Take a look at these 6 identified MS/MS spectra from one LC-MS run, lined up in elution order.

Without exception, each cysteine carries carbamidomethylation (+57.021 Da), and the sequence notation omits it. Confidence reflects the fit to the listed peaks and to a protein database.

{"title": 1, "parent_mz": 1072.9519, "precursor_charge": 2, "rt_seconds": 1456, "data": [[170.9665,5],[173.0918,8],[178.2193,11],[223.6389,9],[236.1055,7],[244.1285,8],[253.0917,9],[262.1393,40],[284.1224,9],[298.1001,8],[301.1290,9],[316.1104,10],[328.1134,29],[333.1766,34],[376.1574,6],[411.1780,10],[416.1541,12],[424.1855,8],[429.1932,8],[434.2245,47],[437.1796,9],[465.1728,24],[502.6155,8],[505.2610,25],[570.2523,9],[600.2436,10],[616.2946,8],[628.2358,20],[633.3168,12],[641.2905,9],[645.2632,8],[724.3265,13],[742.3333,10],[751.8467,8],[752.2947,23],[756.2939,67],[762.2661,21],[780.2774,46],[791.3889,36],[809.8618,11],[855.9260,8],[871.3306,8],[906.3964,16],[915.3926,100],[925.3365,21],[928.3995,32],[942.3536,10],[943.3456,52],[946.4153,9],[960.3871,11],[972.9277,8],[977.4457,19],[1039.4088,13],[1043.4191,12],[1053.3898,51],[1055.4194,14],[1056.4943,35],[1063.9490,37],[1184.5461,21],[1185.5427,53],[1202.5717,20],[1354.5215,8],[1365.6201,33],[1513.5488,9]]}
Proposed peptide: EADPDDHYQPGEGTQATADK, probability 99%
Mods: none | Chemical formula: C88H129N25O38 | Calculated monoisotopic mass: 2143.8930 Da | Precursor mass error: -1.8 ppm | Order not shown by the fragments: E1-A2, P4-D6, Q9-P10, G11-E12, G13-T14, D19-K20
Marked peaks: 173.0918 a2, 244.1285 y2-H2O, 253.0917 internal-DH, 262.1393 y2, 284.1224 internal-ADP, 298.1001 b3-H2O, 301.1290 internal-HY, 316.1104 b3, 328.1134 internal-DPD, 333.1766 y3, 416.1541 internal-DHY, 434.2245 y4, 465.1728 internal-PDDH, 505.2610 y5, 570.2523 internal-PGEGTQ, 616.2946 y6-NH3, 628.2358 internal-PDDHY, 633.3168 y6, 751.8467 y14^2, 756.2939 internal-PDDHYQ, 762.2661 b7-H2O, 780.2774 b7, 791.3889 y8, 906.3964 y17-H2O^2, 915.3926 y17^2, 925.3365 b8-H2O, 943.3456 b8, 972.9277 y18^2, 977.4457 y10, 1053.3898 b9-H2O, 1056.4943 y11-H2O, 1063.9490 parent-H2O^2, 1184.5461 y12-H2O, 1185.5427 y12-NH3, 1202.5717 y12, 1354.5215 b12, 1365.6201 y13

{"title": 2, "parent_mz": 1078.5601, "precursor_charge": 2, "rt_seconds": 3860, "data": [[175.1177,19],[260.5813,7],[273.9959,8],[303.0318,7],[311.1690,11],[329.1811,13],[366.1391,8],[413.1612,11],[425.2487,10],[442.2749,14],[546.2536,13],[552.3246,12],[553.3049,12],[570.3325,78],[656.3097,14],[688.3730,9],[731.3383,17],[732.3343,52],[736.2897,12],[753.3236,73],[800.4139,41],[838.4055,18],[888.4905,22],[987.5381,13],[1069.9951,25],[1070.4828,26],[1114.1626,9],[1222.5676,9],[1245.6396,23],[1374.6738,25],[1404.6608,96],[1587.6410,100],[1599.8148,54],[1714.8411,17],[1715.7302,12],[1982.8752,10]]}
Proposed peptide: VTQLDPKEEEVSLQGINTR, probability 90%
Mods: none | Chemical formula: C91H154N26O34 | Calculated monoisotopic mass: 2155.1121 Da | Precursor mass error: -3.0 ppm | Order not shown by the fragments: V1-Q3, P6-K7, S12-L13, Q14-T18
Marked peaks: 175.1177 y1, 311.1690 b3-H2O, 329.1811 b3, 688.3730 y6, 800.4139 y14^2, 888.4905 y8, 987.5381 y9, 1245.6396 y11, 1374.6738 y12, 1599.8148 y14, 1714.8411 y15
Probable second peptide in the scan: SQHERDPWYSWDQPGLR, 2+, precursor 1079.00. Ions: 442.2749 y4, 570.3325 y5, 753.3236 b6, 1404.6608 y11, 1587.6410 b12, 1982.8752 b16

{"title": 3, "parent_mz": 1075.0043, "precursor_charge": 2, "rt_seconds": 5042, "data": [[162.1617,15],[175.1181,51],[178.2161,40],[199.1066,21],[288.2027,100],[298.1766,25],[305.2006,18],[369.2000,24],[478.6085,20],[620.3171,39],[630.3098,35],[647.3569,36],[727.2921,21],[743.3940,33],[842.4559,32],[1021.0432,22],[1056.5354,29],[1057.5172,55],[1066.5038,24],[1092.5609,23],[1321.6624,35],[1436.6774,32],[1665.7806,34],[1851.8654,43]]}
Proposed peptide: TPVWNDDTQSYVLNFHGR, probability 99%
Mods: none | Chemical formula: C96H137N27O30 | Calculated monoisotopic mass: 2148.0025 Da | Precursor mass error: -3.9 ppm | Order not shown by the fragments: T1-P2, N5-D6, T8-Q9, S10-Y11, N14-F15, H16-G17
Marked peaks: 175.1181 y1, 199.1066 b2, 298.1766 b3, 369.2000 y3, 630.3098 y5, 743.3940 y6, 842.4559 y7, 1066.5038 parent-NH3^2, 1092.5609 y9, 1321.6624 y11, 1436.6774 y12, 1665.7806 y14, 1851.8654 y15

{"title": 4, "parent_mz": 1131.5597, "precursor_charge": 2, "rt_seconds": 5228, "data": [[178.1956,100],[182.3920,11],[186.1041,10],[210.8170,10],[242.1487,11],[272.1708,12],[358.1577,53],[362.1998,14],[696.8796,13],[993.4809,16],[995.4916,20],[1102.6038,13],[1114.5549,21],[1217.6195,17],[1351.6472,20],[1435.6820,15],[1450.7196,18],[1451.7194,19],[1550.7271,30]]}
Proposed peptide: LEDLLQDSMDEKEQLIQSK, probability 90%
Mods: none | Chemical formula: C95H160N24O37S | Calculated monoisotopic mass: 2261.1097 Da | Precursor mass error: -2.1 ppm | Order not shown by the fragments: L1-D3, L4-Q6, S8-M9, E11-I16, Q17-K19
Marked peaks: 358.1577 b3, 362.1998 y3, 1102.6038 y9, 1217.6195 y10, 1435.6820 y12, 1550.7271 y13

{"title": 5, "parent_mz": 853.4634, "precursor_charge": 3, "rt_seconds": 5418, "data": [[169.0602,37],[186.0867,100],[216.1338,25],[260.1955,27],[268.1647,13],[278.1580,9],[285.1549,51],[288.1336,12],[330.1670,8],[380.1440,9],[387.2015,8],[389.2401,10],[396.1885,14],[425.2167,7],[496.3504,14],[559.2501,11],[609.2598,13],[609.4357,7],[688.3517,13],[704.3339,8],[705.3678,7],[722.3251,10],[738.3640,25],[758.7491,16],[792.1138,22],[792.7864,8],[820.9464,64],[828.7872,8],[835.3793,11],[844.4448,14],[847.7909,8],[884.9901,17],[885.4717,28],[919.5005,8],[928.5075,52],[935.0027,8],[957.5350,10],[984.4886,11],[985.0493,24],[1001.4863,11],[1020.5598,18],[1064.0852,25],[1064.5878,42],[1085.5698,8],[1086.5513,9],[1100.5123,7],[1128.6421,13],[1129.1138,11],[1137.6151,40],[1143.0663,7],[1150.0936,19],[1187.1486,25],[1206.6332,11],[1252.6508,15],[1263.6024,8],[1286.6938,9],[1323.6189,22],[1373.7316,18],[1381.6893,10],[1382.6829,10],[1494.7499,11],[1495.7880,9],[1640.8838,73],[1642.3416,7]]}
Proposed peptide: GQVFSALSKPGISSELLRPSDEIK, probability 99%
Mods: none | Chemical formula: C113H188N30O37 | Calculated monoisotopic mass: 2557.3752 Da | Precursor mass error: -2.7 ppm | Order not shown by the fragments: G1-Q2, P10-I12, S14-L16, P19-D21
Marked peaks: 169.0602 b2-NH3, 186.0867 b2, 216.1338 internal-SK, 260.1955 y2, 268.1647 internal-PGI, 285.1549 b3, 330.1670 internal-SEL, 389.2401 y3, 688.3517 y6, 758.7491 y21^3, 820.9464 y15^2, 844.4448 y7, 847.7909 parent-NH3^3, 884.9901 y16^2, 919.5005 y17-H2O^2, 928.5075 y17^2, 957.5350 y8, 985.0493 y18^2, 1020.5598 y19^2, 1064.0852 y20^2, 1064.5878 y20^2 13C, 1085.5698 b21^2, 1129.1138 y21-NH3^2, 1137.6151 y21^2, 1150.0936 b22^2, 1187.1486 y22^2, 1206.6332 b23^2, 1286.6938 y11, 1373.7316 y12, 1640.8838 y15

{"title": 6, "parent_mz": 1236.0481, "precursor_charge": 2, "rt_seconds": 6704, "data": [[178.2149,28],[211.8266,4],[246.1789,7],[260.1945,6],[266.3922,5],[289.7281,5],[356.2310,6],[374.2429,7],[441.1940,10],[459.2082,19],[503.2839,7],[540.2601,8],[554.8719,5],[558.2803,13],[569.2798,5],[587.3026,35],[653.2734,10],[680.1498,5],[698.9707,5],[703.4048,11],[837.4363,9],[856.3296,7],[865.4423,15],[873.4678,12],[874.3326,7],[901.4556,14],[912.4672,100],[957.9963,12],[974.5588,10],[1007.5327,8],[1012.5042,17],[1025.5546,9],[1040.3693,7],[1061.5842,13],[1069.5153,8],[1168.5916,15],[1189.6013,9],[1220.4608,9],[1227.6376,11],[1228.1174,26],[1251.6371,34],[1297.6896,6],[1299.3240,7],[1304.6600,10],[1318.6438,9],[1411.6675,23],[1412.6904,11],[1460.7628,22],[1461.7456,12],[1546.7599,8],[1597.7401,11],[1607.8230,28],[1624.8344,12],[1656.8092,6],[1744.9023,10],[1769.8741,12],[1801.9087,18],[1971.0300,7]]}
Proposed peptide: LDSEEGDGAWCPEIPVEPDDLK, probability 90%
Mods: only the fixed ones | Chemical formula: C106H159N25O41S | Calculated monoisotopic mass: 2470.0846 Da | Precursor mass error: -1.2 ppm | Order not shown by the fragments: L1-A9, P12-E13, P15-E17, P18-D20, L21-K22
Marked peaks: 260.1945 y2, 441.1940 internal-VEPD, 569.2798 y5-H2O, 587.3026 y5, 653.2734 internal-PVEPDD, 856.3296 b9-H2O, 874.3326 b9, 912.4672 y8, 1007.5327 y9-H2O, 1025.5546 y9, 1220.4608 b11, 1251.6371 y11, 1411.6675 y12, 1597.7401 y13

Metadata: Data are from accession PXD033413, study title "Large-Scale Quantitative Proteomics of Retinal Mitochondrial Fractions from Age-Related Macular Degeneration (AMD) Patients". Origin (species): Homo sapiens. Sample conditions: material: retinal pigment epithelium, organelle-enriched fraction; clinical group: early AMD (Minnesota Grading System stage 2). Proteolysis: trypsin. Spectrometer: Orbitrap Fusion Lumos.